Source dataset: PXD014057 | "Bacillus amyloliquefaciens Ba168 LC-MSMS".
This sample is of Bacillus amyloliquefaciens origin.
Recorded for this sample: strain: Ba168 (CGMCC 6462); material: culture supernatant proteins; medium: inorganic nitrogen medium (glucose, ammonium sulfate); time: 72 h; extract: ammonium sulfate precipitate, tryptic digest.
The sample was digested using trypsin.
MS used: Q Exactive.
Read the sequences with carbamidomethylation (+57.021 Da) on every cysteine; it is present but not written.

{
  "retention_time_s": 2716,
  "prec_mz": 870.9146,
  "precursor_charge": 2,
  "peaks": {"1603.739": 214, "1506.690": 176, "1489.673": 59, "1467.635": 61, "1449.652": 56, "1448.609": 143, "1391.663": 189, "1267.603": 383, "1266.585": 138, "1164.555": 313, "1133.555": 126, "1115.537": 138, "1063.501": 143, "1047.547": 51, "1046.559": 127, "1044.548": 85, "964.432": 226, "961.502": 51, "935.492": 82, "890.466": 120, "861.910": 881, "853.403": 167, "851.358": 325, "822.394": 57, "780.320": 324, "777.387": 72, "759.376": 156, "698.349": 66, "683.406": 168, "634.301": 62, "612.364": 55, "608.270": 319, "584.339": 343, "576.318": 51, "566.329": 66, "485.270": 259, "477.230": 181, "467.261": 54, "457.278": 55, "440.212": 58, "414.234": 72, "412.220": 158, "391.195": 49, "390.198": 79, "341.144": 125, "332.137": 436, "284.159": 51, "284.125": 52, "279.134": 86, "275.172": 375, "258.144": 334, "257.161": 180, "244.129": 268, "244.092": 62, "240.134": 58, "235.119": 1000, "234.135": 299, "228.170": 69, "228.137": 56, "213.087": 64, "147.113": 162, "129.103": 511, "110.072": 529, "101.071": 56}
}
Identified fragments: 147.113 -> y1+ | 275.172 -> y2+ | 390.198 -> y3+ | 477.230 -> y4+ | 608.270 -> y5+ | 780.320 -> y7+ | 851.358 -> y8+ | 964.432 -> y9+ | 1063.501 -> y10+ | 1164.555 -> y11+ | 1391.663 -> y14+ | 1506.690 -> y15+ | 1603.739 -> y16+ | 235.119 -> b2+ | 777.387 -> b8+ | 890.466 -> b9+ | 961.502 -> b10+ | 1133.555 -> b12+ | 129.103 -> y1-H2O+ | 257.161 -> y2-H2O+ | 258.144 -> y2-NH3+ | 1489.673 -> y15-NH3+ | 332.137 -> b3-H2O+ | 759.376 -> b8-H2O+ | 1115.537 -> b12-H2O+ | 861.910 -> precursor-H2O++ | 213.087 -> PD internal | 244.092 -> DQ internal | 284.125 -> PDA internal | 341.144 -> PDAG internal | 440.212 -> PDAGV internal | 101.071 -> imm. Q | 110.072 -> imm. H
Suggested sequence: HPDAGVTVLAGDMSDQK
Estimated confidence: 99%
PTMs: none; Explained intensity: 68%; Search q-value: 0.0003; From protein: SDR family oxidoreductase (PV946_06950, A0AAP3YD32); Position in protein: 51-67; Organism: Bacillus amyloliquefaciens; Neutral mass: 1739.815 Da